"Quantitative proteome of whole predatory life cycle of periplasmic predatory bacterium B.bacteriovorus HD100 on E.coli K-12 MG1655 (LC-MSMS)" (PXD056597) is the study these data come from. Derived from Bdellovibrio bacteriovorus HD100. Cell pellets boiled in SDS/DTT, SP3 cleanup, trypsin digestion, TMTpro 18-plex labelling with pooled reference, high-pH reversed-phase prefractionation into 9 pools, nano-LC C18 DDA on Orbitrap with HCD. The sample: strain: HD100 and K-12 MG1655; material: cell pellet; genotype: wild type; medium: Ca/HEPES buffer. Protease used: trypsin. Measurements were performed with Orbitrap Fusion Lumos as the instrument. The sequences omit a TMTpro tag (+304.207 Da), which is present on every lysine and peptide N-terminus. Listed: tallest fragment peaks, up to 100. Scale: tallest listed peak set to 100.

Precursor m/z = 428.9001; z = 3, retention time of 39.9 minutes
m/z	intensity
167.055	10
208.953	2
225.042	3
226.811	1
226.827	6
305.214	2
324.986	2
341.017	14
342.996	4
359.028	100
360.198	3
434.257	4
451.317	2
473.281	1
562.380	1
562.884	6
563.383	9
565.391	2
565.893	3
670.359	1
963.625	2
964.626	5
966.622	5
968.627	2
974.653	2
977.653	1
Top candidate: EYGGTLANR
Assignment confidence: 90%
Modified residues: only the fixed ones
Chemical formula: C49[13C]7H90N14[15N]2O18
Monoisotopic mass: 1283.6795 Da
Precursor mass error: -0.8 ppm
Explained intensity: 6%
Bonds covered: 3 of 8
Protein match: succinate dehydrogenase (sdhA, Q6MRQ0)
Protein's organism: Bdellovibrio bacteriovorus
Observed mass: 1283.678 Da
Residues whose order the peaks leave open: Y2-T5, A7-R9
Fragment assignments: 434.26 b1 | 360.20 y3 | 305.21 intact tag | 473.28 y4 | 670.36 y7-H2O